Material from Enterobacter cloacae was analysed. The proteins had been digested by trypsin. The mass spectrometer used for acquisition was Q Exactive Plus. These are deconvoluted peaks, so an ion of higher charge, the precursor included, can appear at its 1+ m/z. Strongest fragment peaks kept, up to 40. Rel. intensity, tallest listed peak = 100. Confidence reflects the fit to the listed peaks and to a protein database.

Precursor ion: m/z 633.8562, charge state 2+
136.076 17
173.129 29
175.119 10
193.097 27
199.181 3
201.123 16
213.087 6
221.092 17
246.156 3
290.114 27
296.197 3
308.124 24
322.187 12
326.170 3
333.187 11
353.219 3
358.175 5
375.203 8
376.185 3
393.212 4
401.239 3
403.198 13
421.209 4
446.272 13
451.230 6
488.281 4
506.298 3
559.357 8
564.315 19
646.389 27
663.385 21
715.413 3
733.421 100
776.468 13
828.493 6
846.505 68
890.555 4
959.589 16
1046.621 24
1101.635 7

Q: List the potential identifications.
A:
1) GYSLLSSLLSAR: 0.99

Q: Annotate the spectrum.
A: y7 (733.421); y8 (846.505); int(SL-CO) (173.129); a2 (193.097); y6 (646.389); b3-H2O (290.114); y10 (1046.621); b3 (308.124); imm Y (136.076); b2 (221.092); y9 (959.589); int(SL) (201.123); b4-H2O (403.198); y4 (446.272); y3 (333.187); y1 (175.119); y5 (559.357); y8-H2O (828.493); b4 (421.209); a4 (393.212); y2 (246.156); int(SLLS) (401.239); y7-H2O (715.413)

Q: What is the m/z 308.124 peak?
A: The signal at m/z 308.124 is annotated b3: the first 3 residues (GYS), charge 1+.

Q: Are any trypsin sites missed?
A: Zero.

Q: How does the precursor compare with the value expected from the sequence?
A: With a calculated m/z of 633.8563, the error comes to -0.1 ppm.